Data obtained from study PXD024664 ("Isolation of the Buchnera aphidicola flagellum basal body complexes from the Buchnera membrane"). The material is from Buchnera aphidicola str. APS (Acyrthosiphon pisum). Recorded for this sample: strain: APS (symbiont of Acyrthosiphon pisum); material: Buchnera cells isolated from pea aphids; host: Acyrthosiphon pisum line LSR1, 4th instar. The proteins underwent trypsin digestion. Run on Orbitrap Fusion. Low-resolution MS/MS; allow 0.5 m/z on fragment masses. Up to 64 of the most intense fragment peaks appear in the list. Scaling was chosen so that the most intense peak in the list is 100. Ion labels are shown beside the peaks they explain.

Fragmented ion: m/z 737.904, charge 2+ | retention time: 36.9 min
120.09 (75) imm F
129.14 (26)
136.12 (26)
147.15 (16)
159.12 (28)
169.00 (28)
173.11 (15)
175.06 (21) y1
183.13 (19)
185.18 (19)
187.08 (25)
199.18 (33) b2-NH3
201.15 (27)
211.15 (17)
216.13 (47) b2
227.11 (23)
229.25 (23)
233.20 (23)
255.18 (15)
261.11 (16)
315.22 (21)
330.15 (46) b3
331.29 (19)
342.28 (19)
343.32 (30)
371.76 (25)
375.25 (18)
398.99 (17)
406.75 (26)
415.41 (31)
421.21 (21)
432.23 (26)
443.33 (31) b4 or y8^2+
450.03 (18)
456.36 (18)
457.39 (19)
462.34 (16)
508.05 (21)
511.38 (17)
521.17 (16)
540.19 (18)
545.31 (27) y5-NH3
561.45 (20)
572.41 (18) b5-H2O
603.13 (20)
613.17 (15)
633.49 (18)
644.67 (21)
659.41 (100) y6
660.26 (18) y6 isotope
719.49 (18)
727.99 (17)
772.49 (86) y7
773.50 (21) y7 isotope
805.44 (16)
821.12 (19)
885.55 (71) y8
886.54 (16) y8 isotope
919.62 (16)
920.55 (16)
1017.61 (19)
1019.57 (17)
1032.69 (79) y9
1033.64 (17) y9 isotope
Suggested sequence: TNNLFILPASQTR
Confidence in the match: almost certain
Close rivals: none found
PTMs: none
Chemical formula: C65H107N19O20
Calculated mass: 1473.7940 Da
Matched intensity: 42%
Bonds covered: 7 of 12
Neutral mass: 1473.793 Da
Stretches of unproven order: T1-N2, P8-T12